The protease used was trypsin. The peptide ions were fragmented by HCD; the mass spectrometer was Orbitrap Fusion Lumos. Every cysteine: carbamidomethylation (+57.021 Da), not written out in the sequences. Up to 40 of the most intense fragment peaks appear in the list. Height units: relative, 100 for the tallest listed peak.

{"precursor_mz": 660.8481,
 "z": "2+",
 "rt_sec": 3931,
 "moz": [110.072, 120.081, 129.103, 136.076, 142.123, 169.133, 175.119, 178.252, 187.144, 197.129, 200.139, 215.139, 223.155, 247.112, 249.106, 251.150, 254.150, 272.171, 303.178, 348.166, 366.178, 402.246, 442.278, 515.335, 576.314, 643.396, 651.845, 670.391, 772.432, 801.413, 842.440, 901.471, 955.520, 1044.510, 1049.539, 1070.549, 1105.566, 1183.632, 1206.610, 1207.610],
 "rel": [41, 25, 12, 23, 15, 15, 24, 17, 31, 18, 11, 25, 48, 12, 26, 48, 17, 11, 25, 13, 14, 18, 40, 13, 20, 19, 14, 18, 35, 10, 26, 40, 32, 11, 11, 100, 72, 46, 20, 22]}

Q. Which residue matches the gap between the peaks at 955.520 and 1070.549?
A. The observed gap, 115.029, agrees with the residue mass of aspartate (D), 115.027.

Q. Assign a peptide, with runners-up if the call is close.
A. HLDLGDIDGIPR
Conf.: very strong, 99%
Could also be: none in contention

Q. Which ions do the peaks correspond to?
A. 1070.55 y10 | 251.15 b2 | 223.16 a2 | 1183.63 y11 | 110.07 Imm-H | 442.28 y4 | 955.52 y9 | 842.44 y8 | 175.12 y1 | 670.39 y6 | 366.18 b3 | 651.85 precursor-H2O++ | 348.17 b3-H2O | 272.17 y2

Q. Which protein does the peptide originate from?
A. Hydroxylamine reductase (hcp, Q2RM63), residues 318 to 329; the same sequence is also encoded elsewhere (other genes: 1).

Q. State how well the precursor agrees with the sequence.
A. theoretical_mz=660.8490; error=-1.3 ppm.